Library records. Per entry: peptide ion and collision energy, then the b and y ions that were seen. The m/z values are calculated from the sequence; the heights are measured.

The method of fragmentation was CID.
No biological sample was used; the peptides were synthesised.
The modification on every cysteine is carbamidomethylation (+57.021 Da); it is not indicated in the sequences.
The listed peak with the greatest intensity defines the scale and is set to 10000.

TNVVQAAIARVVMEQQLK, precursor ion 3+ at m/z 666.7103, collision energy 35
<pre>
• MZ 842.4824; relInt 10000; annotation y15++
• MZ 792.9481; relInt 6909; annotation y14++
• MZ 892.0165; relInt 6787; annotation y16++
• MZ 728.9189; relInt 2510; annotation y13++
• MZ 693.4003; relInt 1438; annotation y12++
• MZ 315.1663; relInt 1246; annotation b3+
• MZ 216.0979; relInt 1218; annotation b2+
• MZ 776.3971; relInt 986; annotation y6+
• MZ 601.3397; relInt 937; annotation y10++
• MZ 512.7985; relInt 774; annotation b10++
• MZ 657.8818; relInt 746; annotation y11++
• MZ 562.3328; relInt 546; annotation b11++
• MZ 611.8669; relInt 540; annotation b12++
• MZ 875.4655; relInt 493; annotation y7+
• MZ 414.2347; relInt 486; annotation b4+
• MZ 565.8212; relInt 403; annotation y9++
• MZ 645.3566; relInt 349; annotation y5+
• MZ 926.5091; relInt 298; annotation b17++
• MZ 542.2933; relInt 261; annotation b5+
• MZ 613.3304; relInt 254; annotation b6+
• MZ 974.5339; relInt 243; annotation y8+
• MZ 868.4887; relInt 222; annotation b9+
• MZ 869.9670; relInt 199; annotation b16++
• MZ 797.4516; relInt 175; annotation b8+
• MZ 684.3675; relInt 122; annotation b7+
• MZ 516.3140; relInt 119; annotation y4+
• MZ 949.0380; relInt 103; annotation y17++
• MZ 388.2554; relInt 87; annotation y3+
• MZ 388.7022; relInt 87; annotation y6++
• MZ 805.9378; relInt 82; annotation b15++
• MZ 1123.6582; relInt 53; annotation b11+
• MZ 677.3872; relInt 49; annotation b13++
• MZ 741.9085; relInt 46; annotation b14++
• MZ 438.2364; relInt 40; annotation y7++
• MZ 260.1969; relInt 36; annotation y2+
• MZ 1024.5898; relInt 27; annotation b10+
• MZ 1130.6350; relInt 13; annotation y9+
• MZ 323.1819; relInt 11; annotation y5++
• MZ 1353.7671; relInt 11; annotation b13+
• MZ 1222.7267; relInt 10; annotation b12+
• MZ 194.6314; relInt 5; annotation y3++
• MZ 1201.6721; relInt 3; annotation y10+
• MZ 1482.8097; relInt 2; annotation b14+
• MZ 1738.9269; relInt 2; annotation b16+
</pre>

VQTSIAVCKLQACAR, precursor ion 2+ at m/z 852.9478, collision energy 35
<pre>
• MZ 1006.4921; relInt 10000; annotation y8+
• MZ 1176.5977; relInt 8921; annotation y10+
• MZ 1105.5605; relInt 5366; annotation y9+
• MZ 739.3843; relInt 4380; annotation y13++
• MZ 688.8605; relInt 4329; annotation y12++
• MZ 718.3665; relInt 3699; annotation y6+
• MZ 605.2824; relInt 3281; annotation y5+
• MZ 1100.6133; relInt 2361; annotation b10+
• MZ 477.2238; relInt 2175; annotation y4+
• MZ 846.4614; relInt 2021; annotation y7+
• MZ 406.1867; relInt 1921; annotation y3+
• MZ 529.2980; relInt 1465; annotation b5+
• MZ 803.4136; relInt 1367; annotation y14++
• MZ 1228.6719; relInt 1350; annotation b11+
• MZ 645.3445; relInt 1168; annotation y11++
• MZ 1289.6816; relInt 1140; annotation y11+
• MZ 1376.7137; relInt 1049; annotation y12+
• MZ 1477.7614; relInt 992; annotation y13+
• MZ 730.3734; relInt 767; annotation b13++
• MZ 553.2839; relInt 705; annotation y9++
• MZ 1299.7090; relInt 534; annotation b12+
• MZ 987.5292; relInt 495; annotation b9+
• MZ 859.4342; relInt 432; annotation b8+
• MZ 650.3581; relInt 412; annotation b12++
• MZ 550.8102; relInt 398; annotation b10++
• MZ 494.2682; relInt 330; annotation b9++
• MZ 1530.7767; relInt 328; annotation b14+
• MZ 699.4036; relInt 327; annotation b7+
• MZ 329.1819; relInt 294; annotation b3+
• MZ 600.3351; relInt 264; annotation b6+
• MZ 503.7497; relInt 170; annotation y8++
• MZ 416.2140; relInt 144; annotation b4+
• MZ 246.1561; relInt 135; annotation y2+
• MZ 1459.7396; relInt 83; annotation b13+
</pre>

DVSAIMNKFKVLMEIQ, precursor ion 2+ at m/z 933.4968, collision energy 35
<pre>
• MZ 860.4622; relInt 10000; annotation b15++
• MZ 860.4910; relInt 10000; annotation y7+
• MZ 1346.7501; relInt 4282; annotation b12+
• MZ 1233.6660; relInt 3416; annotation b11+
• MZ 1006.5026; relInt 3330; annotation b9+
• MZ 803.9202; relInt 3193; annotation b14++
• MZ 1007.5594; relInt 3159; annotation y8+
• MZ 1477.7905; relInt 2874; annotation b13+
• MZ 1134.5975; relInt 2257; annotation b10+
• MZ 1380.7378; relInt 2117; annotation y11+
• MZ 486.2558; relInt 2028; annotation b5+
• MZ 1135.6544; relInt 2024; annotation y9+
• MZ 1249.6973; relInt 1698; annotation y10+
• MZ 1606.8331; relInt 1501; annotation b14+
• MZ 617.2963; relInt 1443; annotation b6+
• MZ 617.3367; relInt 1443; annotation b11++
• MZ 373.1718; relInt 1284; annotation b4+
• MZ 633.3276; relInt 1143; annotation y5+
• MZ 520.2435; relInt 1101; annotation y4+
• MZ 859.4342; relInt 1082; annotation b8+
• MZ 875.9833; relInt 1056; annotation y15++
• MZ 826.4492; relInt 883; annotation y14++
• MZ 732.3961; relInt 879; annotation y6+
• MZ 747.4146; relInt 796; annotation y12++
• MZ 731.3392; relInt 760; annotation b7+
• MZ 739.3989; relInt 614; annotation b13++
• MZ 1493.8219; relInt 408; annotation y12+
• MZ 1719.9172; relInt 381; annotation b15+
• MZ 782.9331; relInt 334; annotation y13++
• MZ 389.2031; relInt 301; annotation y3+
• MZ 504.2834; relInt 206; annotation y8++
• MZ 302.1347; relInt 205; annotation b3+
• MZ 690.8726; relInt 194; annotation y11++
• MZ 568.3308; relInt 138; annotation y9++
• MZ 625.3523; relInt 79; annotation y10++
• MZ 1564.8590; relInt 63; annotation y13+
• MZ 260.1605; relInt 60; annotation y2+
• MZ 1651.8910; relInt 49; annotation y14+
• MZ 567.8024; relInt 29; annotation b10++
• MZ 430.2207; relInt 21; annotation b8++
• MZ 1750.9594; relInt 4; annotation y15+
</pre>

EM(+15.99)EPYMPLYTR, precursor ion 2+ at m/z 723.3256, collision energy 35
<pre>
• MZ 649.3668; relInt 10000; annotation y5+
• MZ 1040.5233; relInt 2769; annotation y8+
• MZ 780.4073; relInt 2001; annotation y6+
• MZ 520.7653; relInt 1488; annotation y8++
• MZ 439.2299; relInt 829; annotation y3+
• MZ 797.2844; relInt 748; annotation b6+
• MZ 1169.5659; relInt 730; annotation y9+
• MZ 276.1666; relInt 353; annotation y2+
• MZ 406.1279; relInt 300; annotation b3+
• MZ 1170.4846; relInt 276; annotation b9+
• MZ 585.2866; relInt 258; annotation y9++
• MZ 943.4706; relInt 243; annotation y7+
• MZ 666.2440; relInt 232; annotation b5+
• MZ 277.0853; relInt 186; annotation b2+
• MZ 658.8043; relInt 156; annotation y10++
• MZ 552.3140; relInt 145; annotation y4+
• MZ 1007.4213; relInt 145; annotation b8+
• MZ 503.1806; relInt 77; annotation b4+
• MZ 1271.5322; relInt 68; annotation b10+
• MZ 472.2390; relInt 33; annotation y7++
• MZ 894.3372; relInt 28; annotation b7+
• MZ 1316.6013; relInt 23; annotation y10+
• MZ 325.1870; relInt 16; annotation y5++
</pre>

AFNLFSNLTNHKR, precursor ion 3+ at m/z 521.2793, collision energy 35
<pre>
• MZ 672.3625; relInt 10000; annotation y11++
• MZ 558.7991; relInt 3916; annotation y9++
• MZ 615.3411; relInt 1829; annotation y10++
• MZ 219.1128; relInt 811; annotation b2+
• MZ 485.2649; relInt 726; annotation y8++
• MZ 446.2398; relInt 682; annotation b4+
• MZ 333.1557; relInt 482; annotation b3+
• MZ 745.8968; relInt 442; annotation y12++
• MZ 440.2728; relInt 134; annotation y3+
• MZ 441.7488; relInt 124; annotation y7++
• MZ 593.3082; relInt 115; annotation b5+
• MZ 384.7274; relInt 49; annotation y6++
• MZ 680.3402; relInt 40; annotation b6+
• MZ 303.2139; relInt 37; annotation y2+
• MZ 1008.5149; relInt 32; annotation b9+
• MZ 175.1190; relInt 22; annotation y1+
• MZ 969.5225; relInt 16; annotation y8+
• MZ 768.4475; relInt 16; annotation y6+
• MZ 328.1854; relInt 10; annotation y5++
• MZ 907.4672; relInt 5; annotation b8+
</pre>

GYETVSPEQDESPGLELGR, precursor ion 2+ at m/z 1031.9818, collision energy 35
<pre>
• MZ 1426.6809; relInt 10000; annotation y13+
• MZ 1513.7129; relInt 9702; annotation y14+
• MZ 741.4254; relInt 7178; annotation y7+
• MZ 1322.5383; relInt 2390; annotation b12+
• MZ 828.4574; relInt 2324; annotation y8+
• MZ 757.3601; relInt 1841; annotation y14++
• MZ 1072.5270; relInt 1254; annotation y10+
• MZ 857.4182; relInt 1151; annotation y16++
• MZ 957.5000; relInt 1132; annotation y9+
• MZ 637.2828; relInt 978; annotation b6+
• MZ 1235.5062; relInt 928; annotation b11+
• MZ 474.2671; relInt 914; annotation y4+
• MZ 550.2507; relInt 748; annotation b5+
• MZ 1200.5854; relInt 720; annotation y11+
• MZ 1106.4636; relInt 670; annotation b10+
• MZ 1589.6965; relInt 656; annotation b15+
• MZ 345.2245; relInt 606; annotation y3+
• MZ 921.9395; relInt 555; annotation y17++
• MZ 1612.7812; relInt 478; annotation y15+
• MZ 1718.7391; relInt 477; annotation b16+
• MZ 1831.8232; relInt 454; annotation b17+
• MZ 713.8441; relInt 451; annotation y13++
• MZ 991.4367; relInt 439; annotation b9+
• MZ 1329.6281; relInt 428; annotation y12+
• MZ 451.1823; relInt 289; annotation b4+
• MZ 644.3726; relInt 248; annotation y6+
• MZ 806.8943; relInt 245; annotation y15++
• MZ 863.3781; relInt 184; annotation b8+
• MZ 1888.8447; relInt 179; annotation b18+
• MZ 587.3511; relInt 115; annotation y5+
• MZ 1713.8290; relInt 107; annotation y16+
• MZ 350.1347; relInt 97; annotation b3+
• MZ 1476.6125; relInt 73; annotation b14+
• MZ 734.3356; relInt 65; annotation b7+
• MZ 1003.4711; relInt 47; annotation y18++
• MZ 1419.5911; relInt 36; annotation b13+
• MZ 1842.8716; relInt 12; annotation y17+
• MZ 536.7671; relInt 6; annotation y10++
</pre>

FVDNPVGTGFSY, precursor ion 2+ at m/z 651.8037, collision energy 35
<pre>
• MZ 631.2722; relInt 10000; annotation y6+
• MZ 1121.5262; relInt 7667; annotation b11+
• MZ 672.3351; relInt 7168; annotation b6+
• MZ 827.3934; relInt 6260; annotation y8+
• MZ 1034.4941; relInt 6209; annotation b10+
• MZ 830.4043; relInt 6044; annotation b8+
• MZ 269.1132; relInt 5741; annotation y2+
• MZ 476.2140; relInt 4654; annotation b4+
• MZ 473.2031; relInt 3377; annotation y4+
• MZ 574.2507; relInt 3280; annotation y5+
• MZ 887.4258; relInt 2228; annotation b9+
• MZ 729.3566; relInt 2081; annotation b7+
• MZ 730.3406; relInt 1616; annotation y7+
• MZ 416.1816; relInt 1227; annotation y3+
• MZ 573.2667; relInt 1103; annotation b5+
• MZ 941.4363; relInt 1063; annotation y9+
• MZ 247.1441; relInt 1031; annotation b2+
• MZ 362.1711; relInt 969; annotation b3+
• MZ 1056.4633; relInt 360; annotation y10+
• MZ 1155.5317; relInt 41; annotation y11+
</pre>